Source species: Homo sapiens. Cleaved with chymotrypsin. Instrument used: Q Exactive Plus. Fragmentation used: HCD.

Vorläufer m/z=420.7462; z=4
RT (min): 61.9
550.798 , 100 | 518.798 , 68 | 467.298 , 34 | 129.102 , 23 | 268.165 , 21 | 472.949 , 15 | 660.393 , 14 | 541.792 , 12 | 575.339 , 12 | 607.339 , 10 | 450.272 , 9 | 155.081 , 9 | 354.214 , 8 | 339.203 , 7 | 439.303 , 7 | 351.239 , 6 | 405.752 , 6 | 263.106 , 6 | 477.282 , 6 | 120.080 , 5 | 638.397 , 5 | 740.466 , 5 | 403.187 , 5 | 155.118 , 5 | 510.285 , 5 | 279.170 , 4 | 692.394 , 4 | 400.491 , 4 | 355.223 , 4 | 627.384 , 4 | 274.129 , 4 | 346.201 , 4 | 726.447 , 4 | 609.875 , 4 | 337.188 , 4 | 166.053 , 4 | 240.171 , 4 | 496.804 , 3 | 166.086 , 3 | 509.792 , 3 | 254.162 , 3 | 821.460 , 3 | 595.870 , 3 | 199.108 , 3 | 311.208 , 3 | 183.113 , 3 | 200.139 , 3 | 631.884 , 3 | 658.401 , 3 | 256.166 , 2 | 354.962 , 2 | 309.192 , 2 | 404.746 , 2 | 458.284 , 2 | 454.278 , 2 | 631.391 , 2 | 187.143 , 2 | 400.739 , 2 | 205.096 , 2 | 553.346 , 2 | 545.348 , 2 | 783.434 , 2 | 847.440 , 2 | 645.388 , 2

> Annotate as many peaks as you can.
y(1)	166.05
y(2)	263.11
y(7)	847.44
y(9)^2	550.80
y(10)^2	607.34
y(12)^2	692.39
b(2)	200.14
b(4)	354.21
b(5)	467.30
y(2)-CH4SO	199.11
y(7)-CH4SO	783.43
y(9)-CH4SO^2	518.80
y(9)-H2O^2	541.79
y(10)-CH4SO^2	575.34
y(12)-CH4SO^2	660.39
b(2)-NH3	183.11
b(4)-NH3	337.19
b(5)-NH3	450.27
a(5)	439.30
p-CH4SO^4	404.75
PGI internal	268.17
APGI internal	339.20
PRIS internal	454.28
PRISV internal	553.35

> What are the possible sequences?
KAPGIIPRISVREPM(ox) (confidence 99%)

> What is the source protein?
ATP synthase F(1) complex subunit alpha, mitochondrial (ATP5F1A, P25705), residues 175 to 189.